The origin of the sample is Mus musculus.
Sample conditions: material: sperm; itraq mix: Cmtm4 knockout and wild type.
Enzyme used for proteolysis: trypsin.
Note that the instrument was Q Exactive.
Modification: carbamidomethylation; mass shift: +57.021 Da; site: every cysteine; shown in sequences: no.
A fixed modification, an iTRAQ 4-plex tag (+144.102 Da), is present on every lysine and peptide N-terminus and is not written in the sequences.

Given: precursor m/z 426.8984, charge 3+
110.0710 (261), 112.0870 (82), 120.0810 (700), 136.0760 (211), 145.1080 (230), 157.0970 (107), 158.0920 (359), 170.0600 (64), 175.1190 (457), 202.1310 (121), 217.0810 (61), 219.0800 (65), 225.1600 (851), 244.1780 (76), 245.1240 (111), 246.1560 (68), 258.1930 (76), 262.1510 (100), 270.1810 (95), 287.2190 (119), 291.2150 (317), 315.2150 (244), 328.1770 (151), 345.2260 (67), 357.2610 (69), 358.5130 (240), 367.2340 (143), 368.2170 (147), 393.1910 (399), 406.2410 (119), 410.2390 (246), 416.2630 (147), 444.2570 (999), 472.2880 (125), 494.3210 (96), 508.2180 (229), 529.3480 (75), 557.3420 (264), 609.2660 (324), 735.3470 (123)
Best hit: GLEILTDMSR
Confidence: 0.99
PTMs: only the fixed ones; Bonds covered: 9 of 9; Taxon: Mus musculus
Annotation: 175.12: y1; 262.15: y2; 393.19: y3; 508.22: y4; 609.27: y5; 202.13: b1; 315.22: b2; 444.26: b3; 557.34: b4; 158.09: y1-NH3; 245.12: y2-NH3; 287.22: a2; 416.26: a3; 529.35: a4; 217.08: int. TD; 219.08: int. MS; 112.09: imm R-NH3; 145.11: whole tag